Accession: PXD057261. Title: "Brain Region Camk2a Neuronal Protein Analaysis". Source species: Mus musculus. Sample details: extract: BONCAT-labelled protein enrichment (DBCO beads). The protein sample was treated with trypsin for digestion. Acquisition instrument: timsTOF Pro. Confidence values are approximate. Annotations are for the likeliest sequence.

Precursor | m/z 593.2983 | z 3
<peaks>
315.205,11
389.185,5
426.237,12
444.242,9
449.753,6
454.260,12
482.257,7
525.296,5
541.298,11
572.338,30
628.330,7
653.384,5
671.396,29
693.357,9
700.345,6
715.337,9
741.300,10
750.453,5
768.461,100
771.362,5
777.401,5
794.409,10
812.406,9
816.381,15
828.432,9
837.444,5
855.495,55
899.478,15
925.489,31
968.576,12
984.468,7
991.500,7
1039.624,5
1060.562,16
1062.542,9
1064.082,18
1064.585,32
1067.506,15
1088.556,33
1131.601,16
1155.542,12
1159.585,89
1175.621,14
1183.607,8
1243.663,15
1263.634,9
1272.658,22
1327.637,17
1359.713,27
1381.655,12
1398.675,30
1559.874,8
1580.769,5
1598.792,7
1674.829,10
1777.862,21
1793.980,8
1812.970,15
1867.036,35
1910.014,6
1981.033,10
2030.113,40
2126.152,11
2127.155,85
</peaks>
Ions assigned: 693.357 -> y7 | 794.409 -> y8 | 715.337 -> b6 | 816.381 -> b7 | 984.468 -> b9 | 1067.506 -> b10-H2O | 1777.862 -> parent
Sequence: C[Pyro-carbamidomethyl]AIHLHTPATAAVSAM[Oxidation]K, probability 35% / other, probability 65%